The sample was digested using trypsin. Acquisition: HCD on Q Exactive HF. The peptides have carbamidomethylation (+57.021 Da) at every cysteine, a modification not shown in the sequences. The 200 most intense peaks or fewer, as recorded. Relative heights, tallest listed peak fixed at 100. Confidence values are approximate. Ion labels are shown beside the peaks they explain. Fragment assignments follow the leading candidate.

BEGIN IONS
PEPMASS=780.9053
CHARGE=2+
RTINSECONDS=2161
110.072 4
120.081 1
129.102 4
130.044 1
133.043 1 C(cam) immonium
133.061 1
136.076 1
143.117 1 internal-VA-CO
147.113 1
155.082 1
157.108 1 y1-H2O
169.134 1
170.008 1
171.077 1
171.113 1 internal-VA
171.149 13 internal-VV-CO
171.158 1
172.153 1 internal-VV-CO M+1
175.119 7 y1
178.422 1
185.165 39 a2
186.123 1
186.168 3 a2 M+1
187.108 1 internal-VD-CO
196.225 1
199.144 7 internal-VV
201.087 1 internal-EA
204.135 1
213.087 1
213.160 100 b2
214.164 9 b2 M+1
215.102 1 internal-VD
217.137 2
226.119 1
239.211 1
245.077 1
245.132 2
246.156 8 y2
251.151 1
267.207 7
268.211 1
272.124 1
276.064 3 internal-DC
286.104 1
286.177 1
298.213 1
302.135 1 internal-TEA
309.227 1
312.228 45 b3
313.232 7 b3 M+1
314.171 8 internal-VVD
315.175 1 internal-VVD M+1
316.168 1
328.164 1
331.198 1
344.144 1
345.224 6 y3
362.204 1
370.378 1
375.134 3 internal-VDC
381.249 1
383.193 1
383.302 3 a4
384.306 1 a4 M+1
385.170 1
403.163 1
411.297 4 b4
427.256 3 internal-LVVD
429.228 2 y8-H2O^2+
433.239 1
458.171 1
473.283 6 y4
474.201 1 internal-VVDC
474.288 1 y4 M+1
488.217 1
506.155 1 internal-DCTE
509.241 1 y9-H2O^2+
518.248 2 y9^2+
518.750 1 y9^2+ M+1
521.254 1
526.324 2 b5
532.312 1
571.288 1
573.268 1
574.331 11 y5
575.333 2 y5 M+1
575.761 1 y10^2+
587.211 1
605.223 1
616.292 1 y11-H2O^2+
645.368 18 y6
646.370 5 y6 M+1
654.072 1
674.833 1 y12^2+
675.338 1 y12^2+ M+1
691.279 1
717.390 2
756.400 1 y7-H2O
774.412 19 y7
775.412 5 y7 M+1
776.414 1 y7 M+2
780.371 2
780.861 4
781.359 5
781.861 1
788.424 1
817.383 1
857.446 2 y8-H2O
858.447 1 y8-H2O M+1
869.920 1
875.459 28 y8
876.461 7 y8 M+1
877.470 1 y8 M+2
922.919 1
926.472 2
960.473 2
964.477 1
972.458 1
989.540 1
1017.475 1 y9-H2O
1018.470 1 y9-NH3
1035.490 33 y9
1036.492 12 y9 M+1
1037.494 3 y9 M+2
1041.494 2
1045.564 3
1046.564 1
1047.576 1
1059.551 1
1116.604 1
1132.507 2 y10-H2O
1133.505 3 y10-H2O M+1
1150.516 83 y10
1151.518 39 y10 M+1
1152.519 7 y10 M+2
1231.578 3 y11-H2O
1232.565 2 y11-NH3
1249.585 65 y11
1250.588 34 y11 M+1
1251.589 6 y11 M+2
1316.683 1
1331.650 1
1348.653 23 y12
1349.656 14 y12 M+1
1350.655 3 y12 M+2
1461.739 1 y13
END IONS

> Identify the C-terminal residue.
Arginine, i.e. R.

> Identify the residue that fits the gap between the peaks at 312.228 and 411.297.
Between the peaks lies a gap of 99.069, matching valine (V), for which the residue mass is 99.068.

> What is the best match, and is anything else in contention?
  VLVVDCTEATQVAR (high)

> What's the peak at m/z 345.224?
The signal at m/z 345.224 corresponds to y3, namely the last 3 residues (VAR), charge 1+.

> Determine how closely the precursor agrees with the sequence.
-1.1 ppm, based on a calculated m/z of 780.9061.